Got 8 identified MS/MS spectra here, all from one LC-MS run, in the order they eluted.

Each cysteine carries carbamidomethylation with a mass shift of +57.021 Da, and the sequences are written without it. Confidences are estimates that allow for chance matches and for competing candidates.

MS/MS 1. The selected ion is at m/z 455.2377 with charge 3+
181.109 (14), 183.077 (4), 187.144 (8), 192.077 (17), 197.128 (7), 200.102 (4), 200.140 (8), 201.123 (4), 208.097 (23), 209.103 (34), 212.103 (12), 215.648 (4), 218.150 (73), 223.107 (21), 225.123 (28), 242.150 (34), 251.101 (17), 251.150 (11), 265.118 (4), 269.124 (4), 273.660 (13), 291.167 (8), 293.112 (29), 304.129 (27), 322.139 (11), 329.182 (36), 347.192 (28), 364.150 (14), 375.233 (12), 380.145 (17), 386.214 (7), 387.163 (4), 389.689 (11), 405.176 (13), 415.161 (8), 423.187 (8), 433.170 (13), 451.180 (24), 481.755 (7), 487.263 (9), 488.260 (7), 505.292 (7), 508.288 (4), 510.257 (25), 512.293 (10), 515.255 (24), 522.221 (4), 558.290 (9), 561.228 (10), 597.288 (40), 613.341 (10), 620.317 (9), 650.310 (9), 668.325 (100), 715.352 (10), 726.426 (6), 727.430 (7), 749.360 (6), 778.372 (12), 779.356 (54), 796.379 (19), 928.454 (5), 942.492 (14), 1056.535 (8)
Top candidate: AHPNSELTHSLR at M+2 (fairly high)
PTMs: none; Explained intensity: 12%; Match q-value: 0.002
Labelled peaks: 209.103 (b2) | 181.109 (a2) | 942.492 (y8) | 375.233 (y3) | 613.341 (y5) | 512.293 (y4) | 1056.535 (y9) | 727.430 (y6 iso1) | 749.360 (b7) | 726.426 (y6)

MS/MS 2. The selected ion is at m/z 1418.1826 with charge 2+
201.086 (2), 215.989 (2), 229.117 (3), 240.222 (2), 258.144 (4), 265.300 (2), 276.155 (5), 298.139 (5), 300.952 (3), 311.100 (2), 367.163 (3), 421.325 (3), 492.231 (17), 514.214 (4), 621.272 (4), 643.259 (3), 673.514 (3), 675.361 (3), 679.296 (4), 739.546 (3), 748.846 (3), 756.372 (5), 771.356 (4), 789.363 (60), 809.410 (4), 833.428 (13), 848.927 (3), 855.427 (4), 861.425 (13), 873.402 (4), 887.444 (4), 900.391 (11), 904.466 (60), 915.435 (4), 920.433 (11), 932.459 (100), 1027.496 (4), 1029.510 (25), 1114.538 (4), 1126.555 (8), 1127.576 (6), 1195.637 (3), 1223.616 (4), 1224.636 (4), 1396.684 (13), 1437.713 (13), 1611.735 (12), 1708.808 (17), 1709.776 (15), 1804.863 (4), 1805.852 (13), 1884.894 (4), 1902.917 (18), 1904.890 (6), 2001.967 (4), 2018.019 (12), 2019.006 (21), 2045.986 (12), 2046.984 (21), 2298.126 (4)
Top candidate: RAMATATSAAPPPPPEEELQPAESEEK at M+1 (fairly high)
PTMs: none; Explained intensity: 73%; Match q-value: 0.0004
Labelled peaks: 932.459 (b10) | 789.363 (y7) | 904.466 (a10) | 1029.510 (b11) | 2046.984 (b20 iso1) | 1902.917 (y17) | 1708.808 (y15) | 492.231 (y4) | 1805.852 (y16) | 861.425 (b9) | 833.428 (a9) | 2045.986 (b20) | 1611.735 (y14) | 900.391 (y8-NH3) | 1126.555 (b12) | 276.155 (y2) | 298.139 (PAE internal) | 915.435 (b10-NH3) | 258.144 (y2-H2O) | 1884.894 (y17-H2O) | 1804.863 (b18) | 1223.616 (b13) | 679.296 (PPPEEE internal) | 621.272 (y5) | 514.214 (PAESE internal) | 771.356 (y7-H2O) | 643.259 (PAESEE internal) | 748.846 (y13-H2O^2+) | 201.086 (AE internal)

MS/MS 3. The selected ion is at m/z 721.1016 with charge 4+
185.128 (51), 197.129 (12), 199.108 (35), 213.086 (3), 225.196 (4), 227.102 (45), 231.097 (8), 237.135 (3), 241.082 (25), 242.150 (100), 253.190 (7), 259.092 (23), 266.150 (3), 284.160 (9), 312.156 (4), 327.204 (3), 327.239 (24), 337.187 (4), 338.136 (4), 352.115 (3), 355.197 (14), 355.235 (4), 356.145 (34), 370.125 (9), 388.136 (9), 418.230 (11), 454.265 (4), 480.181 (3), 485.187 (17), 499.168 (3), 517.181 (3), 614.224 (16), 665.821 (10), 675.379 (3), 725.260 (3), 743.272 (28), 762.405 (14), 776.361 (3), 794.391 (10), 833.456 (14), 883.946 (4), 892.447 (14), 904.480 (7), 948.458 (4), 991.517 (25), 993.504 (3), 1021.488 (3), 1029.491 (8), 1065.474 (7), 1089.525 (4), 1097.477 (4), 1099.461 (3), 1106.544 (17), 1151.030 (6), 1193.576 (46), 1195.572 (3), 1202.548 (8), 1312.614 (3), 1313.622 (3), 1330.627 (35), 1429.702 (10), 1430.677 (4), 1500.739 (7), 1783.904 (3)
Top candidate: ALGLPEEEEEPVSAVHSDSAASTRPSSK at M+1 (high)
PTMs: none; Explained intensity: 85%; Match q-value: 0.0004
Labelled peaks: 242.150 (b3) | 185.128 (b2) | 1193.576 (y12) | 227.102 (PE internal) | 1330.627 (y13) | 199.108 (PE-CO internal) | 356.145 (PEE internal) | 743.272 (PEEEEE internal) | 241.082 (EE-H2O internal) | 991.517 (y10) | 327.239 (a4) | 259.092 (EE internal) | 485.187 (PEEE internal) | 1106.544 (y11) | 892.447 (y18^2+) | 355.197 (PVSA internal) | 762.405 (y7) | 197.129 (PV internal) | 418.230 (y4) | 1429.702 (y14) | 794.391 (y16^2+) | 665.821 (y13^2+) | 388.136 (EEE internal) | 370.125 (EEE-H2O internal) | 284.160 (PVS internal) | 231.097 (EE-CO internal) | 904.480 (y9) | 1500.739 (y15) | 454.265 (PVSAV internal) | 1089.525 (y11-NH3) | 355.235 (b4) | 338.136 (PEE-H2O internal) | 948.458 (y19-NH3^2+) | 1783.904 (y18) | 517.181 (EEEE internal) | 1313.622 (y13-H2O iso1) | 237.135 (VH internal) | 1312.614 (y13-H2O) | 675.379 (y6) | 266.150 (PVS-H2O internal) | 1021.488 (y20^2+)

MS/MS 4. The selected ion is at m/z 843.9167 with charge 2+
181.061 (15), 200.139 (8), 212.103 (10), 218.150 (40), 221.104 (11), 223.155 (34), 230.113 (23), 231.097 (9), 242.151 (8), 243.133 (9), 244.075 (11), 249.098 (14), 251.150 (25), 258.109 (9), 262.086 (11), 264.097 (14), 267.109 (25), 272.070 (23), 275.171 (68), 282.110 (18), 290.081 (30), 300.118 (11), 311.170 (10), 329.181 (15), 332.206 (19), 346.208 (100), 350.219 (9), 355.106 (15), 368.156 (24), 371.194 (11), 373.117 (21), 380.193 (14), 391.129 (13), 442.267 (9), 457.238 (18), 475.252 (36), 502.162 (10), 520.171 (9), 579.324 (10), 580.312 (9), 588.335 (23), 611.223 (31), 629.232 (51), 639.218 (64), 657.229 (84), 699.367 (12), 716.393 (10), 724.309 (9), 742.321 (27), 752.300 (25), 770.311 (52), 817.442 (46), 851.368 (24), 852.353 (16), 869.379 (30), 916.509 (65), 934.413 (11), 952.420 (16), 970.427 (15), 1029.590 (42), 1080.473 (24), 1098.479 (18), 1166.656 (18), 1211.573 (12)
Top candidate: ECTEHIVTQLEAGAK at M+1 (high)
PTMs: only the fixed ones; Explained intensity: 86%; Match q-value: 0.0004
Labelled peaks: 346.208 (y4) | 657.229 (b5) | 275.171 (y3) | 916.509 (y9) | 639.218 (b5-H2O) | 770.311 (b6) | 629.232 (a5) | 817.442 (y8) | 1029.590 (y10) | 218.150 (y2) | 475.252 (y5) | 223.155 (HI-CO internal) | 290.081 (b2) | 869.379 (b7) | 742.321 (a6) | 267.109 (EH internal) | 251.150 (HI internal) | 752.300 (b6-H2O) | 1080.473 (b9-H2O) | 368.156 (TEH internal) | 851.368 (b7-H2O) | 272.070 (b2-H2O) | 230.113 (TQ internal) | 588.335 (y6) | 373.117 (b3-H2O) | 1098.479 (b9) | 457.238 (y5-H2O) | 1166.656 (y11) | 952.420 (b8-H2O) | 970.427 (b8) | 329.181 (y4-NH3) | 380.193 (EHI internal) | 249.098 (EH-H2O internal) | 391.129 (b3) | 699.367 (y7-NH3) | 1211.573 (b10) | 371.194 (QLE internal) | 262.086 (a2) | 716.393 (y7) | 212.103 (TQ-H2O internal) | 502.162 (b4-H2O) | 243.133 (LE internal) | 231.097 (TE internal) | 258.109 (EAG internal) | 520.171 (b4) | 442.267 (IVTQ internal) | 350.219 (HIV internal) | 200.139 (y2-H2O) | 242.151 (QL internal)

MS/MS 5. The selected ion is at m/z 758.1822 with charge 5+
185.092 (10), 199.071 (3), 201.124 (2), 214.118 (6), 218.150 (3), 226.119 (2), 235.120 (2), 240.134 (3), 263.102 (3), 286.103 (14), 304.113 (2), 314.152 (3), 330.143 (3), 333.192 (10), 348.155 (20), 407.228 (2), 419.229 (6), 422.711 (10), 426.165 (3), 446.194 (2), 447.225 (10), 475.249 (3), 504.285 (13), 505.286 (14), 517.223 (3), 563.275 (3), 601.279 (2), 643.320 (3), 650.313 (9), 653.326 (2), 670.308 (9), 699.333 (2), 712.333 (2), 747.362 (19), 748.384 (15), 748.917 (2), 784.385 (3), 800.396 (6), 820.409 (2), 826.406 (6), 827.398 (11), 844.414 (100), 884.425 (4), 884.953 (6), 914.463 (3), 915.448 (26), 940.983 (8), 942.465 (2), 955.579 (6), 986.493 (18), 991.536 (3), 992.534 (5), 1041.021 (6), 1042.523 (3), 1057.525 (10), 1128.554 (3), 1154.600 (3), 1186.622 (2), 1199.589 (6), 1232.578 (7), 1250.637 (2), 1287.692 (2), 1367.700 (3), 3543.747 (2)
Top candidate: SPYVPHHASAGQKPAAPALMSISDTAAAAAAPPSTTADR at M+2 (fairly high)
PTMs: none; Explained intensity: 68%; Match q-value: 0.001
Labelled peaks: 844.414 (y8) | 915.448 (y9) | 348.155 (b3) | 747.362 (y7) | 986.493 (y10) | 286.103 (SDT-H2O internal) | 827.398 (y8-NH3) | 422.711 (y8^2+) | 447.225 (b4) | 185.092 (b2) | 1057.525 (y11) | 650.313 (y6) | 940.983 (b19^2+) | 1232.578 (b12) | 800.396 (b16^2+) | 1041.021 (b21-H2O^2+) | 826.406 (y8-H2O) | 419.229 (a4) | 1199.589 (y13) | 214.118 (AAA internal) | 240.134 (PAA internal) | 1128.554 (y12) | 563.275 (y5) | 330.143 (b3-H2O) | 201.124 (SI internal) | 304.113 (SDT internal) | 235.120 (PH internal) | 601.279 (PHHASA internal)

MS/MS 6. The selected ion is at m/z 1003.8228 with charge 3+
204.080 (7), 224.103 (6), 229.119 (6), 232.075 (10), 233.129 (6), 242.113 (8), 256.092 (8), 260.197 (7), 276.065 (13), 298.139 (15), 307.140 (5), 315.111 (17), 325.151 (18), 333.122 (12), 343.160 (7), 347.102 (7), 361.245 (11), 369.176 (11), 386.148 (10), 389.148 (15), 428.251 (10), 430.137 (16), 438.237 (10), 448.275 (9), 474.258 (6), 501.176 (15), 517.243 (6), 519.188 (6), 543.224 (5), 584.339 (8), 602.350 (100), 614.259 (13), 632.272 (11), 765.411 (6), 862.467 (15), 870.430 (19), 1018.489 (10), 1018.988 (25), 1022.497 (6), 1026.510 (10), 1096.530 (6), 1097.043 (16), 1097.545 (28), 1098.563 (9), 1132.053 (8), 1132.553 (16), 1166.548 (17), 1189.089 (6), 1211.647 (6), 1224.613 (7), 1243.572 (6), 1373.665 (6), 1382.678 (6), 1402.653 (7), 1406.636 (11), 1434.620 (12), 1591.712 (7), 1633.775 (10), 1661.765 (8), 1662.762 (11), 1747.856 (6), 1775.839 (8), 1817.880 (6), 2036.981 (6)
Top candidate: LDCATAIAGVPADRTLTDGSCPYPGSTLK at M+2 (high)
PTMs: only the fixed ones; Explained intensity: 49%; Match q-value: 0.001
Labelled peaks: 602.350 (y6) | 1018.988 (y19^2+ iso1) | 315.111 (CAT-H2O internal) | 1166.548 (y11) | 1132.553 (y22^2+ iso1) | 389.148 (b3) | 862.467 (y8) | 614.259 (b6-H2O) | 333.122 (CAT internal) | 632.272 (b6) | 361.245 (y3) | 1018.489 (y19^2+) | 448.275 (y4) | 584.339 (y6-H2O) | 1132.053 (y22^2+) | 242.113 (PGS internal) | 343.160 (PGST internal) | 260.197 (y2) | 347.102 (DCA internal) | 1022.497 (y9) | 229.119 (b2) | 1243.572 (b24-NH3^2+) | 224.103 (PGS-H2O internal) | 1096.530 (y21^2+) | 765.411 (y7) | 543.224 (b5-H2O)

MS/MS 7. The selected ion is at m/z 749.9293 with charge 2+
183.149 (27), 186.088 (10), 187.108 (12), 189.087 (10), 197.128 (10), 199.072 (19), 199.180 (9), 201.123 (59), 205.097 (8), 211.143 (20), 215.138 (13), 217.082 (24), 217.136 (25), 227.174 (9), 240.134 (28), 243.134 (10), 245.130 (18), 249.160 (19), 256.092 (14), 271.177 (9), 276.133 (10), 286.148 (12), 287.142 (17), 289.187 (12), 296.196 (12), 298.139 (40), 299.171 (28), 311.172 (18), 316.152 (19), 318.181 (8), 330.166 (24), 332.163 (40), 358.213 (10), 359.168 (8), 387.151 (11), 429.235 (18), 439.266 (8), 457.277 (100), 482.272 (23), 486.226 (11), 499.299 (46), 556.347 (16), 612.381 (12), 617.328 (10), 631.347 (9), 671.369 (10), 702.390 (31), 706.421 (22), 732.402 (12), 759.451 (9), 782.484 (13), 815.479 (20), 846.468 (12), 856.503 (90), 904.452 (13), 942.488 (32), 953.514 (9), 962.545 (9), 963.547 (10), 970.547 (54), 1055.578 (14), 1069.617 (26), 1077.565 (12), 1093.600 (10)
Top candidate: VSELVNPFLPVQR at M+1 (high)
PTMs: none; Explained intensity: 33%; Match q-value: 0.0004
Labelled peaks: 856.503 (y7) | 970.547 (y8) | 499.299 (y4) | 298.139 (b3-H2O) | 1069.617 (y9) | 330.166 (SEL internal) | 482.272 (y4-NH3) | 316.152 (b3) | 429.235 (b4) | 311.172 (VNP internal) | 612.381 (y5) | 187.108 (b2) | 286.148 (y2-NH3) | 358.213 (PFL internal) | 759.451 (y6) | 953.514 (y8-NH3)

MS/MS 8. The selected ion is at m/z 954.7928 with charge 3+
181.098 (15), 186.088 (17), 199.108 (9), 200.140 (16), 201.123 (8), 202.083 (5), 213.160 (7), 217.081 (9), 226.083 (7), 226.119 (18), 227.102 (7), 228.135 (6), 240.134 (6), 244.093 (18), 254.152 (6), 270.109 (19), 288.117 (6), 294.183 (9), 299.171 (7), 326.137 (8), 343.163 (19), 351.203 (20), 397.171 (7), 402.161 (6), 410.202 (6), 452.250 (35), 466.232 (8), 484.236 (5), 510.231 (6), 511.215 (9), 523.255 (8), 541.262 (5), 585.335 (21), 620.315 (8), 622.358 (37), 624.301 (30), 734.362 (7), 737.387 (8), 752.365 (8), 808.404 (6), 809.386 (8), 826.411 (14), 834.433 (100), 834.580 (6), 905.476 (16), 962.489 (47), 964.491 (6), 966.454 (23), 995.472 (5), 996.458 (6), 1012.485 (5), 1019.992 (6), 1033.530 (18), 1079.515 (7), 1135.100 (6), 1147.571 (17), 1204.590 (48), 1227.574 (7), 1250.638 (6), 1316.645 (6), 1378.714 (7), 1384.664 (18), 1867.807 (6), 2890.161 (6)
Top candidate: QDVANLQGWMSEANIGGGAGAPDGLTGFK at M+1 (high)
PTMs: none; Explained intensity: 72%; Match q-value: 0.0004
Labelled peaks: 834.433 (y8) | 1204.590 (y14) | 962.489 (y10) | 622.358 (y6) | 452.250 (y4) | 624.301 (b6-NH3) | 351.203 (y3) | 343.163 (b3) | 270.109 (PDG internal) | 244.093 (b2) | 1033.530 (y11) | 226.119 (GAP internal) | 186.088 (AN internal) | 1147.571 (y13) | 200.140 (NL-CO internal) | 905.476 (y9) | 826.411 (b8) | 217.081 (SE internal) | 294.183 (y2) | 511.215 (b5-NH3) | 737.387 (y7) | 326.137 (b3-NH3) | 752.365 (b7-NH3) | 809.386 (b8-NH3) | 299.171 (ANL internal) | 226.083 (b2-H2O) | 397.171 (b4-NH3) | 228.135 (NL internal) | 402.161 (SEAN internal) | 808.404 (b8-H2O) | 288.117 (SEA internal) | 510.231 (b5-H2O) | 1012.485 (b9) | 995.472 (b9-NH3) | 541.262 (PDGLTG internal)

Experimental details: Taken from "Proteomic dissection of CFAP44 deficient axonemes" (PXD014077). The sample material stems from Leishmania mexicana MHOM/GT/2001/U1103. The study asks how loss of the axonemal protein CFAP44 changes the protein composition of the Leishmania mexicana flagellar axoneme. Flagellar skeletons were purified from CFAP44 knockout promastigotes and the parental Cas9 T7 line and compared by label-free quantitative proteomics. Promastigotes extracted with 1% octylglucoside, then 1M NaCl; flagellar skeletons purified by sucrose gradient centrifugation; FASP tryptic digestion; LC-MS/MS on Q Exactive; label-free quantitation (SINQ). Sample conditions: strain: MHOM/GT/2001/U1103 Cas9 T7; material: flagellar skeletons (axonemes) of promastigotes; genotype: parental (Cas9 T7); extract: detergent- and salt-insoluble flagellar skeleton fraction. The protein sample was treated with trypsin for digestion. Precursors were fragmented using HCD; instrument: Q Exactive.